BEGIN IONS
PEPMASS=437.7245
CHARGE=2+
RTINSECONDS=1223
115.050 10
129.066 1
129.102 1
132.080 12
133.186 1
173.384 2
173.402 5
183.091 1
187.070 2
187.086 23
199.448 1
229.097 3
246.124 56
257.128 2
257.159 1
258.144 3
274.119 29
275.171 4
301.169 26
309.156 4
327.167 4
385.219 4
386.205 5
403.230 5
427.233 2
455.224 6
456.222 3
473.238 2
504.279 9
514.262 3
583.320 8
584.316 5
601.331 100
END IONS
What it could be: {"SWPTQQK": "99%"}
PTMs: none
Elemental formula: C39H59N11O12
Explained intensity: 77%
Backbone bonds with an ion: 4 of 6
Protein match: Uncharacterized protein (FEAC_09450, A0A0D8FVC6)
Position in protein: 675-681
Residues whose order the peaks leave open: S1-W2, Q6-K7
Identified fragments:
275.17: y2 +QK
403.23: y3 +Q
504.28: y4 +T
601.33: y5 +P
301.17: y5^2
274.12: b2 +SW
129.10: y1-H2O
257.16: y2-H2O
258.14: y2-NH3
385.22: y3-H2O
386.21: y3-NH3
583.32: y5-H2O
246.12: a2
309.16: internal PTQ-H2O
327.17: internal PTQ
455.22: internal PTQQ

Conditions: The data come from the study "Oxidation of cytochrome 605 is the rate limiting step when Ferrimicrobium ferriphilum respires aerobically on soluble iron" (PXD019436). The sample was prepared from Ferrimicrobium acidiphilum DSM 19497. Recorded for this sample: run type: fraction series; strain: DSM 19497; material: cells; fraction: basic reverse phase fraction 05. The protease used was trypsin. The measurements used Orbitrap Fusion as the mass spectrometer and HCD for fragmentation.